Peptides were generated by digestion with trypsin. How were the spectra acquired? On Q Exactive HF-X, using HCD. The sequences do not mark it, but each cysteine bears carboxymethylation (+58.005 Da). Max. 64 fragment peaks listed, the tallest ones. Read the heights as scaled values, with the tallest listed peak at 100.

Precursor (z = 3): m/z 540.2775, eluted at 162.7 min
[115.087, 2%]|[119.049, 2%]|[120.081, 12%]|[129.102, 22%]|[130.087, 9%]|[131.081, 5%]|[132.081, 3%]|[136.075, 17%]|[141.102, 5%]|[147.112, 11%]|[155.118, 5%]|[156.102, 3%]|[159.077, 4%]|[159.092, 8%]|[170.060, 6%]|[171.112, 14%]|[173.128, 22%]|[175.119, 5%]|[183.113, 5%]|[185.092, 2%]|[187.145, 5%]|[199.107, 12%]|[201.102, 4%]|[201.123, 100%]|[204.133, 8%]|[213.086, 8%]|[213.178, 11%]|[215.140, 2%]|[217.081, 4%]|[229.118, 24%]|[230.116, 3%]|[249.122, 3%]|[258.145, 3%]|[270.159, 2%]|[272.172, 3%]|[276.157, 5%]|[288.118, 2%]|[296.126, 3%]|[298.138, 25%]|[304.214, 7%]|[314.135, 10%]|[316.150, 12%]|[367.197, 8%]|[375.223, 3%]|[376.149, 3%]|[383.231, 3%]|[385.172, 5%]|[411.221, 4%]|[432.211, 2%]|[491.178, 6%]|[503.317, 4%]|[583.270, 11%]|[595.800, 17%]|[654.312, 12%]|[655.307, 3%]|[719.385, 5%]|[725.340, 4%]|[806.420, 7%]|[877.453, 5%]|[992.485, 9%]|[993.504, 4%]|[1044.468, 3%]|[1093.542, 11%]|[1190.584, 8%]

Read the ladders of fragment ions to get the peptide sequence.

Given a precursor m/z of 540.2775 and a charge of 3+, the neutral mass equals 1617.811 Da.

y series, C-terminal end first, starting from the mass of water plus a proton (19.018):
y1 147.112: +128.094 = K
y2 276.157: +129.045 = E
y3 375.223: +99.066 = V
y4 503.317: +128.094 = K
y6 719.385: +216.068 = a gap that fits D + T, or E + S (order open)
y7 806.420: +87.035 = S
y8 877.453: +71.033 = A
y9 992.485: +115.032 = D
y10 1093.542: +101.057 = T
y11 1190.584: +97.042 = P
From the end of the y ladder to the whole peptide (MH+): 428.23 = a gap that this step does not resolve

b series, N-terminal end first, starting from the mass of a proton (1.007):
b2 229.118: +228.111 = a gap that fits D + L/I, or E + V, or M + P (order open)
b3 316.150: +87.032 = S

From b 316.150, y 1190.584 and the neutral mass: 113.09 = L/I

Combined: (228.111 Da)SLPTDAS(216.068 Da)KVEK. These steps give only the mass of each gap. L = Leu or Ile.

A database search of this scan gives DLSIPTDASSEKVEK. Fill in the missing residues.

The gap of 228.111 is DL, calculated 228.111.
The gap of 216.068 is SE, calculated 216.075.
The whole peptide comes to 1617.810 Da, against 1617.811 measured.

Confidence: 99%
Matched peaks: 147.11 is y1 +K; 276.16 is y2 +E; 375.22 is y3 +V; 503.32 is y4 +K; 719.39 is y6 +SE; 806.42 is y7 +S; 877.45 is y8 +A; 992.49 is y9 +D; 1093.54 is y10 +T; 1190.58 is y11 +P; 595.80 is y11^2; 229.12 is b2 +DL; 316.15 is b3 +S; 129.10 is y1-H2O; 130.09 is y1-NH3; 258.15 is y2-H2O; 298.14 is b3-H2O; 411.22 is b4-H2O; 201.12 is a2; 131.08 is internal AS-CO; 159.08 is internal AS; 171.11 is internal PT-CO; 199.11 is internal PT; 217.08 is internal TD; 288.12 is internal TDA; 314.14 is internal PTD; 385.17 is internal PTDA; 432.21 is internal SSEK